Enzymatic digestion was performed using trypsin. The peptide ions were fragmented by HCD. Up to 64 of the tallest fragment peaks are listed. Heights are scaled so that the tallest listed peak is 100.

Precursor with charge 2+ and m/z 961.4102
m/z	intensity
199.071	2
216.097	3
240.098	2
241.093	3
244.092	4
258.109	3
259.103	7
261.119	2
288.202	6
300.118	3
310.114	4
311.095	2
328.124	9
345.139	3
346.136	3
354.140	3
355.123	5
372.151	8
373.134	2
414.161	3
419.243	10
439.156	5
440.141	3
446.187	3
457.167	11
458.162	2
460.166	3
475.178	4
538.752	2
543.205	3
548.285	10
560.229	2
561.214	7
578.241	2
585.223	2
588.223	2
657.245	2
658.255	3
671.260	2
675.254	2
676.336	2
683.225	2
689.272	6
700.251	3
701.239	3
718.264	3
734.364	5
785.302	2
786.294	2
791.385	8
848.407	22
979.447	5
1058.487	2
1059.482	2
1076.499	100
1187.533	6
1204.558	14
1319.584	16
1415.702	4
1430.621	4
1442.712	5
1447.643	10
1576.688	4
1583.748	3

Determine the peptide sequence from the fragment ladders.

Charge 2+ and m/z 961.4102 put the neutral mass of the precursor at 1920.806 Da.

Stepping through the y ions from the C-terminus, beginning from water plus a proton (19.018):
y2 288.202: +269.184 = a gap that fits L/I + R (order open)
y3 419.243: +131.041 = M
y4 548.285: +129.042 = E
y5 734.364: +186.079 = W
y6 791.385: +57.021 = G
y7 848.407: +57.022 = G
y8 979.447: +131.040 = M
y9 1076.499: +97.052 = P
y10 1204.558: +128.059 = Q
y11 1319.584: +115.026 = D
y12 1447.643: +128.059 = Q
y13 1576.688: +129.045 = E
Taking the last y ion from MH+ leaves 345.13 = an unresolved gap

Beginning at a proton (1.007), read the b ions from the N-terminus:
b2 259.103: +258.096 = possibly E + E
b3 346.136: +87.033 = S
b4 475.178: +129.042 = E
b6 718.264: +243.086 = a gap that fits D + Q, or E + N, or G + W (order open)

Result: [gap 258.096]SEQDQPMGGWEM[gap 269.184], incomplete where a mass is shown.

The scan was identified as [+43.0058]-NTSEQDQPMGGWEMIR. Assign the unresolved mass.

258.096: [+43.0058]-NT, 258.096 by calculation
269.184: IR, 269.185 by calculation
Calculated mass 1920.809 Da; observed 1920.806 Da.

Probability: 99%
Ions assigned:
288.202,y2
419.243,y3
548.285,y4
734.364,y5
791.385,y6
848.407,y7
979.447,y8
1076.499,y9
538.752,y9++
1204.558,y10
1319.584,y11
1447.643,y12
1576.688,y13
259.103,b2
346.136,b3
475.178,b4
718.264,b6
1058.487,y9-H2O
1059.482,y9-NH3
1187.533,y10-NH3
1430.621,y12-NH3
241.093,b2-H2O
328.124,b3-H2O
457.167,b4-H2O
585.223,b5-H2O
700.251,b6-H2O
701.239,b6-NH3
216.097,int QD-CO
240.098,int EQ-H2O
244.092,int QD
258.109,int EQ
345.139,int SEQ
355.123,int EQD-H2O
372.151,int QDQ
373.134,int EQD
446.187,int TSEQ
460.166,int SEQD